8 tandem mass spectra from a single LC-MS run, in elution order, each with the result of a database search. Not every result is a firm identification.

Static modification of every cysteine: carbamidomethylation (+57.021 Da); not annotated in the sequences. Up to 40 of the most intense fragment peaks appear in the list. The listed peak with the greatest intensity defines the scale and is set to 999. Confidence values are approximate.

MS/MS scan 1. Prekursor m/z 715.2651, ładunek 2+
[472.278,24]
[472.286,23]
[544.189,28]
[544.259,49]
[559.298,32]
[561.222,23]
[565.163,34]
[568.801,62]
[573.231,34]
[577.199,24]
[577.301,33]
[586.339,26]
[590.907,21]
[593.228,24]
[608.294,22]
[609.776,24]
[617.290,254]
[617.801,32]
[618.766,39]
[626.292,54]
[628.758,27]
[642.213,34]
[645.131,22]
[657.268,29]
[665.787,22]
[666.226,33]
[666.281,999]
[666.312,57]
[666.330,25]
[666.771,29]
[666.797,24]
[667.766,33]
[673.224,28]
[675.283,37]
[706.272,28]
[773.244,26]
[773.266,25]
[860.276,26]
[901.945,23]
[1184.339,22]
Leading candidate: RS(+79.97)RS(+79.97)GS(+79.97)SPEVK 20% or RS(+79.97)RS(+79.97)GSS(+79.97)PEVK 15% or RS(+79.97)RSGS(+79.97)S(+79.97)PEVK 10% or RSRS(+79.97)GS(+79.97)S(+79.97)PEVK 5%
Same sequence; the site is what is uncertain.
Ion assignments, assuming the first:
666.28  parent-H3PO4++
642.21  b10++
559.30  y5
706.27  parent-H2O++
773.24  b6-H3PO4
860.28  b7-H3PO4
593.23  b10-H3PO4++
472.28  y4
1184.34  b9

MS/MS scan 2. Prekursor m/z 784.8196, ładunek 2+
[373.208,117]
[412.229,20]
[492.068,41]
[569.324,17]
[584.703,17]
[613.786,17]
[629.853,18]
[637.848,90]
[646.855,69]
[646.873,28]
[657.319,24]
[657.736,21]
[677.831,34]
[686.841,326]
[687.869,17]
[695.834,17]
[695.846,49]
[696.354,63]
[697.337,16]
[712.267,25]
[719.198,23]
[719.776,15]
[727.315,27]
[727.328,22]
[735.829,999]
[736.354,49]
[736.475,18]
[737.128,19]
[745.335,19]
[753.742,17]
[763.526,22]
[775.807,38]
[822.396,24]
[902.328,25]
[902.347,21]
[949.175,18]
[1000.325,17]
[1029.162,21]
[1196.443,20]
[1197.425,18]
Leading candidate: not identified

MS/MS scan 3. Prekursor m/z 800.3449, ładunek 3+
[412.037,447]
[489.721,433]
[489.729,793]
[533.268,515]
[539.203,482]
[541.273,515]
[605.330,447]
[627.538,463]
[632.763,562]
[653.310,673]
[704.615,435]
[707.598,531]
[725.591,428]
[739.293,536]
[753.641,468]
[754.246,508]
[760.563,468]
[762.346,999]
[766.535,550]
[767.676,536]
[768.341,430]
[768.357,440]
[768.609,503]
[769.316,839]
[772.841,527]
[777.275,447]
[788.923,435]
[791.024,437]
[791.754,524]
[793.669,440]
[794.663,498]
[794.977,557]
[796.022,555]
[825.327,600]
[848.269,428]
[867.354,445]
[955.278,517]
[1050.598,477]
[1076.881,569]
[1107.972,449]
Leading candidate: no reliable match

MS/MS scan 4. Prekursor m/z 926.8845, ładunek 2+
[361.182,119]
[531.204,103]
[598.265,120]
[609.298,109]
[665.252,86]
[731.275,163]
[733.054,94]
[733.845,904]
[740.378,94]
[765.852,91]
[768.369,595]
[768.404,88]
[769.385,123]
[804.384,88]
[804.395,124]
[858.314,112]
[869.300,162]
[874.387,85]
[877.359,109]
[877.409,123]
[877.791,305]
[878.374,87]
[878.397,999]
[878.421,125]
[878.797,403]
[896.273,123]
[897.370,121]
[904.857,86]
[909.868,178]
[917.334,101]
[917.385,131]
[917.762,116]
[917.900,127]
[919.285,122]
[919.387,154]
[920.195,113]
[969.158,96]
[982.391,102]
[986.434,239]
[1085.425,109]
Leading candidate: MIHDTGIPAECQS(+79.97)GQK selected as M+1 40% or MIHDTGIPAECQ(+0.98)S(+79.97)GQK 5%
The extra dalton could be deamidation or an isotope peak.
Ion assignments, assuming the first:
768.37  b7
986.43  y9-H3PO4
917.39  parent-H2O++
877.41  parent-H3PO4++
598.27  b5
740.38  a7

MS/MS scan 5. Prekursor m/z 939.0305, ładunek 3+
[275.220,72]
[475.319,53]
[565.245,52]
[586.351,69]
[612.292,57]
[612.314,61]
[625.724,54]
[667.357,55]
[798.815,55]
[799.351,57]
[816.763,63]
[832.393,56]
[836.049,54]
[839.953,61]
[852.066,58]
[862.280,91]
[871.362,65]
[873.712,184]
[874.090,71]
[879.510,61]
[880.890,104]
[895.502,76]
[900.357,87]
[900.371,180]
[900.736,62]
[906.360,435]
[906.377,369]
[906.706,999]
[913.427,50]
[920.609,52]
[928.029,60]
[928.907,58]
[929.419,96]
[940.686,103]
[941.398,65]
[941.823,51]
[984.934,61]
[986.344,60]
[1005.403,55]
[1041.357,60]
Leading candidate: KLSS(+79.97)S(+79.97)S(+79.97)EPYEEDEFNDDQSIKK 15% or KLS(+79.97)SS(+79.97)S(+79.97)EPYEEDEFNDDQSIKK 15% or KLS(+79.97)S(+79.97)SS(+79.97)EPYEEDEFNDDQSIKK 15%
Same sequence; the site is what is uncertain.
Ion assignments, assuming the first:
906.36  parent-H3PO4+++
586.35  y5-NH3
984.93  y16-NH3++
928.91  y15++
612.29  y10++
625.72  b10-H3PO4++
475.32  y4
565.25  b5-H3PO4

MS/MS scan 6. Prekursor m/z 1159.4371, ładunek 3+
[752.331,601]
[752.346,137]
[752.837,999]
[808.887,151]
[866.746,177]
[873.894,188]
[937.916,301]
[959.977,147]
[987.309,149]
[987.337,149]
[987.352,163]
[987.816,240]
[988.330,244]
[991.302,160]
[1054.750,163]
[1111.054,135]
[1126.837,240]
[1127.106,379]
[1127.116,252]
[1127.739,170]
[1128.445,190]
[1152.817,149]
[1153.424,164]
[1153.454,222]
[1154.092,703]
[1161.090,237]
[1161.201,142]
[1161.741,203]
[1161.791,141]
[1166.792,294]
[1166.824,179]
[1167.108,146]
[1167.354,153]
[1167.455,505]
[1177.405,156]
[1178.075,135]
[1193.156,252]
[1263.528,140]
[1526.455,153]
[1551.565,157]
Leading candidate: not identified

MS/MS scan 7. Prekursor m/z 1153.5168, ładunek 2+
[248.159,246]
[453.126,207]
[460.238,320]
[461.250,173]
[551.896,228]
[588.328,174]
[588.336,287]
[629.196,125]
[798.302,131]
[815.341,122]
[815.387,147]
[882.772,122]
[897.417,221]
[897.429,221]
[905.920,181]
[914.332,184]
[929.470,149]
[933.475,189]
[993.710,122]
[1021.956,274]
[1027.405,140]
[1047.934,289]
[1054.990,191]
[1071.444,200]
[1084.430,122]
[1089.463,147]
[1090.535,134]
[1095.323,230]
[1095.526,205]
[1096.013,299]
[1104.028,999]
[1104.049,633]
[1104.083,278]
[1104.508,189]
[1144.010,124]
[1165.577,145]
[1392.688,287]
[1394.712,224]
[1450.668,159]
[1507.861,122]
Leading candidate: VIS(+79.97)DSESDIGGSDVEFKPDTK selected as M+1 60% or VISDSES(+79.97)DIGGSDVEFKPDTK selected as M+1 10% or VISDS(+79.97)ESDIGGSDVEFKPDTK selected as M+1 5%
Same sequence; the site is what is uncertain.
Ion assignments, assuming the first:
1104.03  parent-H3PO4++
460.24  y4
588.34  y5
1392.69  y13
248.16  y2
897.42  y17-NH3++
1071.44  b20-NH3++
905.92  y17++
1165.58  y10
798.30  b7
1144.01  parent-H2O++
815.34  b8-H3PO4

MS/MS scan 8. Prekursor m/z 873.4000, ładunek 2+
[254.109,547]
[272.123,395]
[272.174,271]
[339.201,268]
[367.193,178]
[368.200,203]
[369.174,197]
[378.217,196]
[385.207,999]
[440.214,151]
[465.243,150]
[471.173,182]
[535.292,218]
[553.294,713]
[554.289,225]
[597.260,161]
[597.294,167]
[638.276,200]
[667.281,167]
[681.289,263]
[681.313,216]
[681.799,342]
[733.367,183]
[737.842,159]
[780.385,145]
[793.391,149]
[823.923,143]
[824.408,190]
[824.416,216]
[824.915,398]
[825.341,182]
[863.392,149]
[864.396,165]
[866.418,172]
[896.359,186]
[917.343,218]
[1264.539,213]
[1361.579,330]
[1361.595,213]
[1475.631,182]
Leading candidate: PSSIPAPAEAEAWS(+79.97)PR 80%
Ion assignments:
385.21  b4
553.29  b6
254.11  b3-H2O
272.12  b3
272.17  y2
681.29  y12++
535.29  b6-H2O
1264.54  y11
1361.60  y12
824.41  parent-H3PO4++
896.36  y7
825.34  y6
367.19  b4-H2O
864.40  parent-H2O++
597.26  y10++
737.84  y13++

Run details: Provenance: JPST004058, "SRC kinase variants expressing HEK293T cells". Sample: Homo sapiens. The sample: strain: HEK293T; material: cell lysate; extract: TiO2 phosphopeptide enrichment; genotype: GFP only (control). The proteins were cleaved with trypsin.